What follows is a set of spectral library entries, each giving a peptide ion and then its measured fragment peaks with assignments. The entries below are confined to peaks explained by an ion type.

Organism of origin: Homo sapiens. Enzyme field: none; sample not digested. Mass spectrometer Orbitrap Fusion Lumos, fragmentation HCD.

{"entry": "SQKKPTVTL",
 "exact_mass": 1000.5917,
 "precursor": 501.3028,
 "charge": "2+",
 "Mz": [132.102,188.103,199.071,201.123,215.139,216.098,233.150,257.197,298.176,344.192,426.270,426.751,435.756,472.289,492.299,530.318,658.415,670.390,751.446,768.498,769.456,786.509,870.507],
 "rel_int": [22,7,9,11,11,61,100,9,7,7,7,19,22,15,20,21,27,10,17,9,68,66,13],
 "label": ["y1+","a2+","b2-NH3+","internal TV","y2-H2O+","b2+","y2+","internal KK","internal PTV","b3+","internal KPTV","b8-H2O++","b8++","b4+","p-H2O++","y5+","y6+","b6+","b7-H2O+","y7-H2O+","b7+","y7+","b8+"]}
Match confidence: near certain

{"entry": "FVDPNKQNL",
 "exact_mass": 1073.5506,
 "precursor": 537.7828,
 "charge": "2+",
 "Mz": [120.081,132.102,212.103,219.149,229.118,243.145,246.145,247.144,340.198,357.200,362.171,455.225,468.256,485.274,502.298,582.300,616.342,696.367,701.360,713.394,828.421,927.491,943.468],
 "rel_int": [51,3,3,100,6,3,4,30,10,12,19,8,8,3,9,8,6,14,3,64,40,4,5],
 "label": ["imm. F","y1+","internal PN","a2+","y2-NH3+","internal NK","y2+","b2+","internal PNK","y6++","b3+","internal DPNK","internal PNKQ","y4-NH3+","y4+","internal PNKQN","y5+","y6-NH3+","b6+","y6+","y7+","y8+","b8+"]}
Match confidence: near certain

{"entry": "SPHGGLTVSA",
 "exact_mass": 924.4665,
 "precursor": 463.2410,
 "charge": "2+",
 "Mz": [110.071,157.097,159.076,167.081,173.128,177.087,185.092,187.108,201.124,235.119,304.140,316.661,322.150,365.193,521.283,549.278,632.315,650.326,721.400,731.384,749.395,818.418],
 "rel_int": [8,6,13,5,5,100,8,12,4,4,7,7,7,6,5,10,47,38,8,32,22,4],
 "label": ["imm. H","a2+","y2-H2O+","b2-H2O+","internal TV-CO","y2+","b2+","internal VS","internal TV","internal PH","b3-H2O+","b7-H2O++","b3+","internal HGGL","a6+","b6+","b7-H2O+","b7+","a8+","b8-H2O+","b8+","b9-H2O+"]}
Match confidence: near certain

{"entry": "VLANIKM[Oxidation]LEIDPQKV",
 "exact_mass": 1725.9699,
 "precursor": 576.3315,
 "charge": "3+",
 "Mz": [185.165,186.087,213.160,226.119,246.181,299.171,354.214,454.230,471.293,586.321,608.835,665.378,699.406,722.400,722.897,725.917,726.419,749.409,749.908,757.917,782.460,782.961,814.459,828.448,941.528,1028.581,1088.566],
 "rel_int": [100,12,46,21,27,11,21,18,84,19,7,9,16,10,12,17,19,6,7,55,7,8,17,10,11,7,11],
 "label": ["a2+","internal AN","b2+","internal PQ","y2+","internal LAN","internal PQK","internal IDPQ","y4+","y5+","y10++","y11++","y6+","y12++","y12++ M+1","y13-CH4SO++","y13-CH4SO++ M+1","y13-NH3++","y13-NH3++ M+1","y13++","y14-CH4SO++","y14-CH4SO++ M+1","y14++","y7+","y8+","b9+","y9+"]}
Match confidence: near certain